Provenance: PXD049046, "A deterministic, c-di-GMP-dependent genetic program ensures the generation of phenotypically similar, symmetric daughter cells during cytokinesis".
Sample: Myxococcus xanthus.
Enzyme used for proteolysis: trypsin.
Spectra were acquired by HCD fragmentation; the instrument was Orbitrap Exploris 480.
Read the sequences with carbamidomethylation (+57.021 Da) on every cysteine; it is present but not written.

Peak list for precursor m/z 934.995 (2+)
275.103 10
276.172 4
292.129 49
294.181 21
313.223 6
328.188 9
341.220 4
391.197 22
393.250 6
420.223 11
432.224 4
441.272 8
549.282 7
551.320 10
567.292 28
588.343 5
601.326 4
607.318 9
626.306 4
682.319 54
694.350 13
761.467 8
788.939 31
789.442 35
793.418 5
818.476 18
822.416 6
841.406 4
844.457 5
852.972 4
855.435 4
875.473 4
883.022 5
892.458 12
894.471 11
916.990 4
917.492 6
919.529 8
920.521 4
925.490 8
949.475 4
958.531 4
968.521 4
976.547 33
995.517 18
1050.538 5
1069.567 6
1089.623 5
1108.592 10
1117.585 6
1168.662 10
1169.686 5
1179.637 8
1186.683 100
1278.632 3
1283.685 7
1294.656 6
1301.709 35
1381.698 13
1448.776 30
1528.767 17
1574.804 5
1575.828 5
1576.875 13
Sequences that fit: {"YQKFDPIGTGPLGTVFK via the M+1 peak": "fairly high, 90%"}
Formula: C89H134N20O24
Explained intensity: 70%
Backbone bonds with an ion: 12 of 16
Precursor neutral mass: 1867.975 Da (M+1 peak)
Assignments: y2 (294.18) | y3 (393.25) | y5 (551.32) | y8 (818.48) | y9 (919.53) | y10 (976.55) | y11 (1089.62) | y12 (1186.68) | y13 (1301.71) | y14 (1448.78) | y15 (1576.88) | y15²⁺ (788.94) | y16²⁺ (852.97) | b2 (292.13) | b3 (420.22) | b4 (567.29) | b5 (682.32) | b7 (892.46) | b8 (949.48) | y2-H2O (276.17) | y10-H2O (958.53) | y12-H2O (1168.66) | y16-NH3²⁺ (844.46) | b2-NH3 (275.10) | b4-H2O (549.28) | precursor-H2O²⁺ (925.49) | internal-KFD (391.20) | y15²⁺ iso1 (789.44)